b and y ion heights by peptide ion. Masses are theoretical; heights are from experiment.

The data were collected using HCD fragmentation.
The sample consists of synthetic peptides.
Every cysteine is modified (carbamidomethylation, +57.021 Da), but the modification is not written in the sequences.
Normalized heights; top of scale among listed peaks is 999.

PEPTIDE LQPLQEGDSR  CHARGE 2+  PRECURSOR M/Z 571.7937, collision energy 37
175.119 ... 70 y1
242.150 ... 350 b2
262.151 ... 959 y2
339.203 ... 140 b3
377.178 ... 20 y3
434.199 ... 170 y4
451.222 ... 110 y8^2+
563.242 ... 160 y5
691.301 ... 300 y6
804.385 ... 170 y7
901.437 ... 999 y8

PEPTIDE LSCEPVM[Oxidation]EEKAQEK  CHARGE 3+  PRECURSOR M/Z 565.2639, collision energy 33
147.113 ... 140 y1
201.123 ... 190 b2
276.155 ... 50 y2
404.214 ... 40 y3
475.251 ... 80 y4
490.197 ... 10 b4
504.737 ... 90 y8^2+
554.271 ... 50 y9^2+
602.798 ... 999 y10^2+
667.319 ... 90 y11^2+
686.318 ... 20 b6
732.389 ... 60 y6
747.334 ... 260 y12^2+
790.850 ... 310 y13^2+
861.431 ... 90 y7
1008.467 ... 100 y8
1107.535 ... 30 y9
1204.588 ... 150 y10
1333.630 ... 20 y11

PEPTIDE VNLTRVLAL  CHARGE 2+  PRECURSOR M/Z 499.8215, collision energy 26
132.102 ... 480 y1
203.139 ... 609 y2
214.119 ... 849 b2
292.679 ... 40 b5^2+
316.223 ... 40 y3
327.203 ... 100 b3
342.214 ... 120 b6^2+
393.266 ... 30 y7^2+
398.756 ... 100 b7^2+
428.250 ... 20 b4
434.274 ... 110 b8^2+
450.287 ... 30 y8^2+
571.393 ... 130 y5
584.352 ... 110 b5
672.440 ... 619 y6
683.420 ... 250 b6
785.524 ... 999 y7
796.504 ... 579 b7
867.541 ... 370 b8
899.567 ... 430 y8

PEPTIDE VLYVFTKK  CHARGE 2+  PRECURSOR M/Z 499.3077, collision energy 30
147.113 ... 60 y1
213.160 ... 639 b2
275.208 ... 120 y2
376.223 ... 90 b3
376.255 ... 90 y3
393.231 ... 190 y6^2+
449.773 ... 180 y7^2+
475.292 ... 10 b4
523.324 ... 340 y4
622.392 ... 300 y5
785.456 ... 999 y6
898.540 ... 190 y7

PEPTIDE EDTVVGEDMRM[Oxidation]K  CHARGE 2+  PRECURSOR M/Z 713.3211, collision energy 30
147.113 ... 10 y1
245.077 ... 140 b2
294.148 ... 30 y2
346.124 ... 420 b3
441.694 ... 50 y7^2+
445.193 ... 310 b4
450.249 ... 40 y3
491.228 ... 190 y8^2+
540.762 ... 120 y9^2+
544.261 ... 70 b5
581.290 ... 190 y4
591.286 ... 290 y10^2+
601.283 ... 10 b6
648.800 ... 60 y11^2+
696.317 ... 120 y5
730.325 ... 10 b7
825.359 ... 100 y6
845.352 ... 10 b8
882.381 ... 999 y7
981.449 ... 739 y8
1080.518 ... 90 y9
1132.494 ... 10 b10
1181.565 ... 30 y10

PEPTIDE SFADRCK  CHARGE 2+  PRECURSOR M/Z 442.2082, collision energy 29
147.113 ... 20 y1
235.108 ... 210 b2
306.145 ... 20 b3
307.143 ... 30 y2
325.158 ... 140 y5^2+
398.692 ... 240 y6^2+
421.172 ... 10 b4
463.245 ... 120 y3
577.273 ... 10 b5
578.271 ... 180 y4
649.309 ... 999 y5
737.304 ... 10 b6
796.377 ... 40 y6

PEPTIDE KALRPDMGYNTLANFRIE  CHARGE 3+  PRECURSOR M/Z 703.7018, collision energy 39
148.060 ... 160 y1
200.139 ... 30 b2
261.145 ... 80 y2
313.223 ... 20 b3
341.206 ... 20 b6^2+
406.726 ... 20 b7^2+
417.246 ... 90 y3
435.237 ... 50 b8^2+
469.325 ... 140 b4
482.267 ... 40 y8^2+
516.768 ... 80 b9^2+
564.314 ... 170 y4
573.790 ... 60 b10^2+
624.314 ... 40 b11^2+
649.330 ... 20 y11^2+
678.357 ... 400 y5
681.404 ... 240 b6
749.394 ... 999 y6
812.445 ... 30 b7
862.478 ... 370 y7
869.466 ... 270 b8
955.483 ... 30 y16^2+
963.526 ... 150 y8
991.002 ... 40 y17^2+
1032.530 ... 140 b9
1077.569 ... 90 y9
1146.572 ... 90 b10
1247.620 ... 30 b11

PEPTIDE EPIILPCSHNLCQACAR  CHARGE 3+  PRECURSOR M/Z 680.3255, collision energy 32
175.119 ... 50 y1
227.103 ... 30 b2
246.156 ... 20 y2
340.187 ... 10 b3
406.187 ... 30 y3
453.271 ... 20 b4
477.224 ... 50 y4
565.253 ... 60 y9^2+
605.282 ... 60 y5
608.769 ... 60 y10^2+
688.784 ... 120 y11^2+
737.311 ... 999 y12^2+
765.313 ... 140 y6
793.853 ... 280 y13^2+
850.395 ... 40 y14^2+
878.397 ... 100 y7
906.937 ... 20 y15^2+
992.440 ... 130 y8
1129.499 ... 60 y9
1216.531 ... 90 y10
1376.562 ... 30 y11
1473.614 ... 30 y12

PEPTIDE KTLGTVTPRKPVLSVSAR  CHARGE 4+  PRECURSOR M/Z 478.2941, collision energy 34
175.119 ... 190 y1
216.632 ... 20 y4^2+
230.150 ... 30 b2
246.156 ... 40 y2
333.188 ... 480 y3
343.234 ... 20 b3
351.213 ... 20 b7^2+
400.255 ... 20 b4
432.257 ... 300 y4
477.790 ... 50 b9^2+
501.303 ... 100 b5
519.289 ... 999 y5
523.314 ... 70 y15^3+
541.838 ... 40 b10^2+
555.673 ... 20 b16^3+
561.009 ... 60 y16^3+
594.691 ... 50 y17^3+
600.372 ... 90 b6
605.375 ... 310 y11^2+
632.373 ... 300 y6
639.898 ... 100 b12^2+
655.899 ... 250 y12^2+
696.440 ... 30 b13^2+
705.433 ... 150 y13^2+
731.441 ... 20 y7
739.956 ... 30 b14^2+
755.957 ... 100 y14^2+
784.468 ... 679 y15^2+
828.494 ... 30 y8
841.010 ... 30 y16^2+